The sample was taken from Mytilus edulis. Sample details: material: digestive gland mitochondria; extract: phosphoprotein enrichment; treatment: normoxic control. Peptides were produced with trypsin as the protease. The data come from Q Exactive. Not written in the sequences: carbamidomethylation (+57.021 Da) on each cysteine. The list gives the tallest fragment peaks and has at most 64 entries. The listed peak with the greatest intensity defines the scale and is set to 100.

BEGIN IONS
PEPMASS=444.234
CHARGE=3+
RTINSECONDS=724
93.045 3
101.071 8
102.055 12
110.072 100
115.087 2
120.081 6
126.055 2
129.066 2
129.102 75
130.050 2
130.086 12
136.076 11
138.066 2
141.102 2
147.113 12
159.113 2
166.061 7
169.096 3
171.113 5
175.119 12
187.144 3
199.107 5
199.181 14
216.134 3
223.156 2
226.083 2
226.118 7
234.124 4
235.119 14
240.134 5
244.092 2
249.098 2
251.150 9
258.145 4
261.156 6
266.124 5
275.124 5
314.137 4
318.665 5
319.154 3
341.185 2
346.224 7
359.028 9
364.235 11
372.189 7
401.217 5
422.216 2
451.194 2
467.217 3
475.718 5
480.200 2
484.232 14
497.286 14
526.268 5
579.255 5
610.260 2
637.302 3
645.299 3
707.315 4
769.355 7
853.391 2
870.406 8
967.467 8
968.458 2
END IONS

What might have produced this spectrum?
* LLHPTDQHQNK	0.98

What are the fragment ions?
m/z 110.07: imm H
m/z 129.10: y1-H2O
m/z 484.23: y8^2+
m/z 235.12: internal HP
m/z 199.18: a2
m/z 130.09: y1-NH3
m/z 147.11: y1
m/z 364.24: b3
m/z 251.15: internal LH
m/z 870.41: y7
m/z 967.47: y8
m/z 101.07: imm Q
m/z 372.19: y3-NH3
m/z 346.22: b3-H2O
m/z 769.36: y6
m/z 261.16: y2
m/z 526.27: y4
m/z 171.11: internal PT-CO
m/z 266.12: internal QH
m/z 475.72: y8-NH3^2+
m/z 579.26: internal PTDQH
m/z 199.11: internal PT
m/z 314.14: internal PTD
m/z 707.32: internal PTDQHQ
m/z 319.15: y5-NH3^2+
m/z 637.30: y5-NH3
m/z 223.16: internal LH-CO
m/z 853.39: y7-NH3
m/z 244.09: internal DQ
m/z 451.19: internal HPTD

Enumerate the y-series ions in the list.
y1, y2, y4, y6, y7 and y8.

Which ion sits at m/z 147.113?
m/z 147.113 is assigned as y1, that is, the last residue (K), charge 1+.

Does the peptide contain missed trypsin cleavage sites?
Zero.